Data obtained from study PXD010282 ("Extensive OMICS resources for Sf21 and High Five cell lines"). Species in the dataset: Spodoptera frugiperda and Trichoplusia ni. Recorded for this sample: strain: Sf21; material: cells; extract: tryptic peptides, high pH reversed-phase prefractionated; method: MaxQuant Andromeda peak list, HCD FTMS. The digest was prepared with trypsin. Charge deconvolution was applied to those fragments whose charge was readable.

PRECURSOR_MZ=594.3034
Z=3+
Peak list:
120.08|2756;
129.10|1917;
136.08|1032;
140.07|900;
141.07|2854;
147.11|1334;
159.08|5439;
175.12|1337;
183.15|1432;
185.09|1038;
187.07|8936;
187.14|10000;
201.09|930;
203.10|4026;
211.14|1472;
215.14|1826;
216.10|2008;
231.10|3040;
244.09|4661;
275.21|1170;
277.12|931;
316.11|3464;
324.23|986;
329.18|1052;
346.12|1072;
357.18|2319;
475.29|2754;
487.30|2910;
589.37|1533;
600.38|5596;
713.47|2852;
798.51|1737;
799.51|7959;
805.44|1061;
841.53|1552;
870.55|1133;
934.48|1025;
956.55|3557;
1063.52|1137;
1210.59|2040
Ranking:
1. TLNEIFEETSLNDKK	99%
Mods: none
Elemental formula: C77H125N19O29
Calculated mass: 1779.8891 Da
Error: -0.4 ppm
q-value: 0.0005
Observed mass: 1779.888 Da
Order taken from the database: T1-L2, E4-I5, T9-D13
Peak annotations: 120.08 [Imm-F]; 129.10 [y1-H2O]; 147.11 [y1]; 187.14 [a2]; 215.14 [b2]; 275.21 [y2]; 329.18 [b3]; 357.18 [internal LNE]; 805.44 [y7]; 934.48 [y8]; 1063.52 [y9]; 1210.59 [y10]